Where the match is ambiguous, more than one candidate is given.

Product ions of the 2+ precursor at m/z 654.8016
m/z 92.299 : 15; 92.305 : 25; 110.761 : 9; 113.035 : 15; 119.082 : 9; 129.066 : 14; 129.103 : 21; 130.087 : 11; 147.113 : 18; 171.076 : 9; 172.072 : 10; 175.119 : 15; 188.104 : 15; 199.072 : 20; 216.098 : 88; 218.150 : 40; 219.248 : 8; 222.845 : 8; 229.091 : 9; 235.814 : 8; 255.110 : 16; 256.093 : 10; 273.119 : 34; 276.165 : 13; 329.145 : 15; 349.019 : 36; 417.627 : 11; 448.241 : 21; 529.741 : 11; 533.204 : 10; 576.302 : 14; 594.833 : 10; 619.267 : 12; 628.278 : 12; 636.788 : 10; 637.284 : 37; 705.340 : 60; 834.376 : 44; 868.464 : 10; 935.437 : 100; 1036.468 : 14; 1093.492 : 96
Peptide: TNGTTEEQTEAK - 99%
PTMs: none
Monoisotopic mass: 1307.5841 Da
Mass error: +3.5 ppm
Share of listed intensity explained: 66%
Organism: Mus musculus
Order not shown by the fragments: T1-N2, T9-E10
Interpreted peaks: 129.103: y1-H2O; 130.087: y1-NH3; 147.113: y1; 172.072: internal NG; 188.104: a2; 199.072: b2-NH3; 216.098: b2; 218.150: y2; 255.110: b3-H2O; 256.093: b3-NH3; 273.119: b3; 448.241: y4; 576.302: y5; 705.340: y6; 834.376: y7; 935.437: y8; 1036.468: y9; 1093.492: y10

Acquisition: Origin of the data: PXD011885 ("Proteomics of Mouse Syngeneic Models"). Origin (species): Mus musculus. Conditions of this sample: strain: EMT6; tumor type: breast cancer; extract: membrane-enriched fraction. Protease used: trypsin. Setup: Q Exactive, HCD.